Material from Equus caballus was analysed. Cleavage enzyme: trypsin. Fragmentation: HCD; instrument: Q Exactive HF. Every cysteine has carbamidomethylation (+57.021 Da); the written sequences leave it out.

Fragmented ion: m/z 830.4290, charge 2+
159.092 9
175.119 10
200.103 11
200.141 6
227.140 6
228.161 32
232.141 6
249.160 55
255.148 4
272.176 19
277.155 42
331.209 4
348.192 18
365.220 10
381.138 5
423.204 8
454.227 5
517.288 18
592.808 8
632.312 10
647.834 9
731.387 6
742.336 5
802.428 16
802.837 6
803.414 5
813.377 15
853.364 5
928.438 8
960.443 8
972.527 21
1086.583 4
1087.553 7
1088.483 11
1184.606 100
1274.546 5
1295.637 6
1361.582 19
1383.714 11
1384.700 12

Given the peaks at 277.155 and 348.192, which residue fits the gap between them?
With a residue mass of 71.037, alanine (A) matches the gap of 71.037.

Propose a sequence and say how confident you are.
* YIAQPDGLAVDWVGR (confident)

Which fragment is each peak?
immonium W = 159.092; y(1) = 175.119; internal AQ = 200.103; y(2) = 232.141; a(2) = 249.160; b(2) = 277.155; y(3) = 331.209; b(3) = 348.192; internal PDGLA = 454.227; y(4) = 517.288; y(11)^2 = 592.808; y(5) = 632.312; y(12)-H2O^2 = 647.834; y(6) = 731.387; y(7) = 802.428; y(9) = 972.527; y(10) = 1087.553; y(11) = 1184.606; y(12)-NH3 = 1295.637; y(13) = 1383.714

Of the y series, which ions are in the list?
y1, y2, y3, y4, y5, y6, y7, y9, y10, y11 and y13.

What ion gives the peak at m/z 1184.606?
The peak at m/z 1184.606 comes from y(11), that is, the last 11 residues (PDGLAVDWVGR), charge 1+.

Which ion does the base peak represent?
You are looking at y(11) at m/z 1184.606, which corresponds to the last 11 residues (PDGLAVDWVGR), charge 1+.

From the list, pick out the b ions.
b2 and b3.